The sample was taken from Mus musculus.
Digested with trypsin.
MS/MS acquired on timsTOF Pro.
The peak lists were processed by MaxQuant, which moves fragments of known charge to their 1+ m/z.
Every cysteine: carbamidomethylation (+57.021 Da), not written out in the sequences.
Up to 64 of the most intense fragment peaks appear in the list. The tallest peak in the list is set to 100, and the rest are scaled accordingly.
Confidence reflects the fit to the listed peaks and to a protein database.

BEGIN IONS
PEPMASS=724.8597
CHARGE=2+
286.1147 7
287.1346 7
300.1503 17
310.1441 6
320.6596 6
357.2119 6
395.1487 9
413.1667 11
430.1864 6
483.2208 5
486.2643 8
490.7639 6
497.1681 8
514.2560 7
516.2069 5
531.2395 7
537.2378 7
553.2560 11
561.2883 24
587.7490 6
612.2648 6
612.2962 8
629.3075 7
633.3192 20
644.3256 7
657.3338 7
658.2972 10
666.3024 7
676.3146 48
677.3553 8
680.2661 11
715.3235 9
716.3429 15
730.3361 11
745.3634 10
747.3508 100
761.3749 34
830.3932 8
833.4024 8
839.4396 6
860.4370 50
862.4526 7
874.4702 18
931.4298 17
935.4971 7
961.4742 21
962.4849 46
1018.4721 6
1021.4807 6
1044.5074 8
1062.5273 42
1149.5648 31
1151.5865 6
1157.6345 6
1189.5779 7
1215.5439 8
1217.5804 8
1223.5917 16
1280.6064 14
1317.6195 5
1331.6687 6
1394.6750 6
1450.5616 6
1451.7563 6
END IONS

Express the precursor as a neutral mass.
In daltons, 1447.705, from (m/z − 1.00728) × 2.

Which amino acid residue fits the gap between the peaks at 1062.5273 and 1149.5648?
The gap is 87.0375, which matches serine (S), residue mass 87.0320.

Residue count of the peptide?
Peptide length = 14 residues.

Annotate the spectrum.
  561.2883 y5
  676.3146 y6 +D
  747.3508 y7 +A
  860.4370 y8 +L
  961.4742 y9 +T
  1062.5273 y10 +T
  1149.5648 y11 +S
  1317.6195 b13
  658.2972 y6-18
  716.3429 prec-17^2

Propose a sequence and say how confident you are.
GLESTTLADKDGEI, 0.99